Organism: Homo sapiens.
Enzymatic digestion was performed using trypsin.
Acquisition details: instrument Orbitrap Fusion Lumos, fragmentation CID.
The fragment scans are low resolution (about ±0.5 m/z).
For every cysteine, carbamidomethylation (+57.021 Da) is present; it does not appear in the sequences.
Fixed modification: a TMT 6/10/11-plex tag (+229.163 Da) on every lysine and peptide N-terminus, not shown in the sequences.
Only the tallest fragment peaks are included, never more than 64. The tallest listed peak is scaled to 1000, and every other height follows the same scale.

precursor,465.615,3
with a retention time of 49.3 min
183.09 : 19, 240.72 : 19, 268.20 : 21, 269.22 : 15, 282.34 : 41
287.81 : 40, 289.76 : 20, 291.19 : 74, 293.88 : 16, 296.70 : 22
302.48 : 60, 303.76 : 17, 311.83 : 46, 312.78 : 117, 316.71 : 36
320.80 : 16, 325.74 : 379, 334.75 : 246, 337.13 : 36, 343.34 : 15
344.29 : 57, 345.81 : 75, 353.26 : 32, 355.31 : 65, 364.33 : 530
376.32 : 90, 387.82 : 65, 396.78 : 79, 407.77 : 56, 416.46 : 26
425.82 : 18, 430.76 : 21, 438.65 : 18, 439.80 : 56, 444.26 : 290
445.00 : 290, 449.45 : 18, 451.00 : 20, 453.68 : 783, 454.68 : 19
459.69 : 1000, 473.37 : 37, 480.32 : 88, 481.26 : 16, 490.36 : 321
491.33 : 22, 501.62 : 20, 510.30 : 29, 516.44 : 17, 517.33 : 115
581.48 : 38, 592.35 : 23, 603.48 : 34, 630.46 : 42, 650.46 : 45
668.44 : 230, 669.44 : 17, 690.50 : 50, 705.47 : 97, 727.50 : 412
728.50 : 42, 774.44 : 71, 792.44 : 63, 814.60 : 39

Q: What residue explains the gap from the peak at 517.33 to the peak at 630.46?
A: The spacing of 113.13 matches leucine or isoleucine (L/I), whose residue mass is 113.08.

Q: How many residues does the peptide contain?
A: The peptide has 10 residues.

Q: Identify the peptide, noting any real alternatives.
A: LHTSPLTQIR
Reliability: 99%

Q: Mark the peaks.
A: 334.75 is b4^2+, 364.33 is y6^2+, 407.77 is y7^2+, 439.80 is b6^2+, 459.69 is precursor-18^3+, 480.32 is b2, 481.26 is b2 13C, 490.36 is b7^2+, 517.33 is y4, 581.48 is b3, 630.46 is y5, 650.46 is b4-18, 668.44 is b4, 669.44 is b4 13C, 727.50 is y6, 728.50 is y6 13C, 814.60 is y7

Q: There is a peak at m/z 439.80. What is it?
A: That's b6^2+ at m/z 439.80, in other words the first 6 residues (LHTSPL), charge 2+.

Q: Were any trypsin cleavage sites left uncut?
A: The peptide contains none.

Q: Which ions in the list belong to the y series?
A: y4, y5, y6 and y7.